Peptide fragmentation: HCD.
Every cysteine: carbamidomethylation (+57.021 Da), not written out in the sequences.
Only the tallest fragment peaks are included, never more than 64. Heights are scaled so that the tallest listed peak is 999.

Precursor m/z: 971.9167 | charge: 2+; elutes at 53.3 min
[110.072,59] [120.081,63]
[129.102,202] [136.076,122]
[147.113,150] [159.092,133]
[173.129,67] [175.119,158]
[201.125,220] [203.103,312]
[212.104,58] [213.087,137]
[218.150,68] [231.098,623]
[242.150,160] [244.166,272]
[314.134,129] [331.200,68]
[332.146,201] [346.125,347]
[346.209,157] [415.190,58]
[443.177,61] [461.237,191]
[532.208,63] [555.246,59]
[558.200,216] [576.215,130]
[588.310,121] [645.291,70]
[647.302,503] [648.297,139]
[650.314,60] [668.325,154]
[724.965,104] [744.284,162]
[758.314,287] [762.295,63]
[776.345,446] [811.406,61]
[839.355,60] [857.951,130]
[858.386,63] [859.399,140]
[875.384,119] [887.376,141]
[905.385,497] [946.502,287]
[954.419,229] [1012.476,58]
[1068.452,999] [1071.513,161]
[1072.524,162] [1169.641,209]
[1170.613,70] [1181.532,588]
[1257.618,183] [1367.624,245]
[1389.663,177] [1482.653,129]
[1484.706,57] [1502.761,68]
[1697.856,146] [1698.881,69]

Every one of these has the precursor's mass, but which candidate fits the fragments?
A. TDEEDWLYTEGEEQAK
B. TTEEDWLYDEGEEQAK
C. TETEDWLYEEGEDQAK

C, which is TETEDWLYEEGEDQAK. Matched b and y ions per candidate: 4 for A, 13 for B and 16 for C.

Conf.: 0.99
Assigned peaks: y9 at 1068.452, b2 at 231.098, y10 at 1181.532, y6 at 647.302, y8 at 905.385, y7 at 776.345, int TED at 346.125, a2 at 203.103, y11 at 1367.624, y2-17 at 201.125, b5-18 at 558.200, y1-18 at 129.102, b3 at 332.146, y4 at 461.237, b6-18 at 744.284, y3 at 346.209, y1 at 147.113, y8-18 at 887.376, b2-18 at 213.087, immonium W at 159.092, b5 at 576.215, y12 at 1482.653, b3-18 at 314.134, immonium Y at 136.076, b7 at 875.384, y2 at 218.150, b6 at 762.295, int TEDW at 532.208, b4-18 at 443.177